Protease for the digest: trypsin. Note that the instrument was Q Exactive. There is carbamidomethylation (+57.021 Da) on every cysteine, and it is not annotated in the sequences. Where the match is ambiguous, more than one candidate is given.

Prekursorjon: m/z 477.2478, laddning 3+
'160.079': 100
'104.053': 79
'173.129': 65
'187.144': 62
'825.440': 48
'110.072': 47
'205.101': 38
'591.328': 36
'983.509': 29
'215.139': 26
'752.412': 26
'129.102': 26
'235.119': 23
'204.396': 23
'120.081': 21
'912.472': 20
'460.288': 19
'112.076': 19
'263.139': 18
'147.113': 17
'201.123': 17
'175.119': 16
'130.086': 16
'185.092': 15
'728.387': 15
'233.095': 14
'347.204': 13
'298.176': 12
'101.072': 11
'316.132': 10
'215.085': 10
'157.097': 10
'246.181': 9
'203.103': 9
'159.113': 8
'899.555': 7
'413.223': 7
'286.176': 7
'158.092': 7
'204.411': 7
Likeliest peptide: MTTLASPHMIATR, probability 99%
PTMs: none
Monoisotopic mass: 1428.7217 Da
Cleavages seen: 9 of 12
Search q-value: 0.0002
Peak identities: M immonium at 104.053, int TL-CO at 187.144, y7 at 825.440, H immonium at 110.072, a2 at 205.101, y5 at 591.328, y9 at 983.509, int TL at 215.139, int PH at 235.119, y8 at 912.472, y4 at 460.288, y1 at 175.119, int SP at 185.092, y6 at 728.387, b2 at 233.095, y3 at 347.204, b3-H2O at 316.132, b2-H2O at 215.085, int SP-CO at 157.097, int TT at 203.103, y7^2+ at 413.223, int TLA at 286.176, y1-NH3 at 158.092